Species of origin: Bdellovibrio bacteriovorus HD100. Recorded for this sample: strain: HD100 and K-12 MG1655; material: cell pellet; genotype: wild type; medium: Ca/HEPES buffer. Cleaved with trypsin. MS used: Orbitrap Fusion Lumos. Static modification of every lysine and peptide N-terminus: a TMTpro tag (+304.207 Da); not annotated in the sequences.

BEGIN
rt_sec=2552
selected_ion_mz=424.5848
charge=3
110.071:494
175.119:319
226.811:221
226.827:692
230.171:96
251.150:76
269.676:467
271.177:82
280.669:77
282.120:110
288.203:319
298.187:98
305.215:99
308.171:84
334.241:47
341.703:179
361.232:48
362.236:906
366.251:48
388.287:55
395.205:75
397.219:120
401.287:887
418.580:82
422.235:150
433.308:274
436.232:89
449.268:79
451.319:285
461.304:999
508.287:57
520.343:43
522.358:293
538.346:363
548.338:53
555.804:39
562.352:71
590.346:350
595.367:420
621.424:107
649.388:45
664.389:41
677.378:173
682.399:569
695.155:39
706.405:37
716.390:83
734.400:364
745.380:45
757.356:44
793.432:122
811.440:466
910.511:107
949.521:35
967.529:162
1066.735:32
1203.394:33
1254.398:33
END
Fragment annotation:
175.119 → y1 +R
288.203 → y2 +L
401.287 → y3 +L
538.346 → y4 +H
269.676 → y4^2
595.367 → y5 +G
298.187 → y5^2
682.399 → y6 +S
341.703 → y6^2
811.440 → y7 +E
910.511 → y8 +V
362.236 → b1 +G
461.304 → b2 +V
590.346 → b3 +E
677.378 → b4 +S
734.400 → b5 +G
436.232 → b6^2 +H
271.177 → y2-NH3
664.389 → y6-H2O
793.432 → y7-H2O
397.219 → y7-H2O^2
716.390 → b5-H2O
334.241 → a1
433.308 → a2
562.352 → a3
649.388 → a4
706.405 → a5
418.580 → prec-H2O^3
251.150 → int HL
282.120 → int SGH
308.171 → int GHL
395.205 → int SGHL
110.071 → imm. H
305.215 → tag ion
Best hit: GVESGHLLR (firm, 99%)
Elemental formula: C49[13C]7H95N15[15N]2O16 | Precursor error: +0.6 ppm | Bond coverage: 8 of 8 | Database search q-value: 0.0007 | Protein: SMC-Scp complex subunit ScpB (Bd1977, Q6MLN0) | Position in protein: 213-221 | Taxon: Bdellovibrio bacteriovorus | Neutral mass: 1270.733 Da | Order taken from the database: none